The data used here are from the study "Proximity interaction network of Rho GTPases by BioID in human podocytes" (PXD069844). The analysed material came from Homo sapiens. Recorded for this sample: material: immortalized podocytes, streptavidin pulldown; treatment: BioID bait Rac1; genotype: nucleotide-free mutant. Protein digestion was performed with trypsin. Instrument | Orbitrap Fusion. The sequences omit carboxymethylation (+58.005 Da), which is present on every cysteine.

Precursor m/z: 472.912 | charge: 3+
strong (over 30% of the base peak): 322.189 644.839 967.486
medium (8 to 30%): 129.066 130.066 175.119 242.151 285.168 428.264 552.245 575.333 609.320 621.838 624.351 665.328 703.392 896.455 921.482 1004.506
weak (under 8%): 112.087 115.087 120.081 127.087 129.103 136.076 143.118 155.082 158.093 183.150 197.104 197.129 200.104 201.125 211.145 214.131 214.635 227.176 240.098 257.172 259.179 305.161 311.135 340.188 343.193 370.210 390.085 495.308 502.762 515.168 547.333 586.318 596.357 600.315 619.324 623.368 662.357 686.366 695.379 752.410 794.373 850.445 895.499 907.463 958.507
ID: GAAGRPLELS[Formyl]DFR
Estimated confidence: 0.90
Matched intensity: 51%
Cleavages seen: 9 of 12
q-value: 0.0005
Protein: Lamina-associated polypeptide 2, isoforms beta/gamma (TMPO, P42167)
Residues: 369-381
Fragment matches:
y2 322.19
y11^2 644.84
b2 129.07
y10^2 609.32
y4 552.25
y8 1004.51
y1 175.12
int. AGR 285.17
y5 665.33
b8 752.41
imm(F) 120.08
int. PL-CO 183.15
y2-NH3 305.16
y6 794.37
y8^2 502.76
b7 623.37
int. GR 214.13
b3 200.10
y1-NH3 158.09
int. PL 211.15
imm(R-NH3) 112.09
y10-H2O^2 600.32
int. PLE 340.19
y7 907.46